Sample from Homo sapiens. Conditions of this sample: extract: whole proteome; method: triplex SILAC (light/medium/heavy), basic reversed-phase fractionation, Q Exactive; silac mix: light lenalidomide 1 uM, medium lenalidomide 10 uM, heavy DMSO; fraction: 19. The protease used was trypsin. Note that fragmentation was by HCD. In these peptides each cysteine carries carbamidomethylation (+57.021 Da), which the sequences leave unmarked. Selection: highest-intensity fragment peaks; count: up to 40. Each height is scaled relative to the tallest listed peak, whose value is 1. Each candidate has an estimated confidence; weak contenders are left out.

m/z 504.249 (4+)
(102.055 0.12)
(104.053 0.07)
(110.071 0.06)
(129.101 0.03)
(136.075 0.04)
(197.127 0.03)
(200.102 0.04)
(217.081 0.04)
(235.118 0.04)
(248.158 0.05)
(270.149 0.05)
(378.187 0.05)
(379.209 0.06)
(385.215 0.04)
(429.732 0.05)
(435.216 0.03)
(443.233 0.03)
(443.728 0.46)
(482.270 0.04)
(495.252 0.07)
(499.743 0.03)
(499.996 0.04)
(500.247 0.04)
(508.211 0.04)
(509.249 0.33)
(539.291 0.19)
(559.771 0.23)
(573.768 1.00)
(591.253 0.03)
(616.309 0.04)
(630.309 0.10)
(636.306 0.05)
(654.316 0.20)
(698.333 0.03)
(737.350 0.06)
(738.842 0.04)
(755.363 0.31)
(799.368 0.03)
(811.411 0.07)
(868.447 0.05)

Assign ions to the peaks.
mz,ion
248.16,y2
385.22,y3
482.27,y4
539.29,y5
270.15,y5^2
654.32,y6
755.36,y7
378.19,y7^2
868.45,y8
379.21,b6^2
443.73,b7^2
509.25,b8^2
573.77,b9^2
630.31,b10^2
129.10,y1-18
636.31,y6-18
737.35,y7-18
435.22,b7-17^2
500.25,b8-18^2
499.74,precursor-18^4
500.00,precursor-17^4
217.08,int(TD)
235.12,int(PH)
102.06,E immonium
104.05,M immonium
110.07,H immonium
136.08,Y immonium

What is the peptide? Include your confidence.
RRPSPYEMEITDGPHTK - very strong

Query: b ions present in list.
b6, b7, b8, b9 and b10.

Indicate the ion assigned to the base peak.
The peak at m/z 573.768 comes from b9^2, that is, the first 9 residues (RRPSPYEME), charge 2+.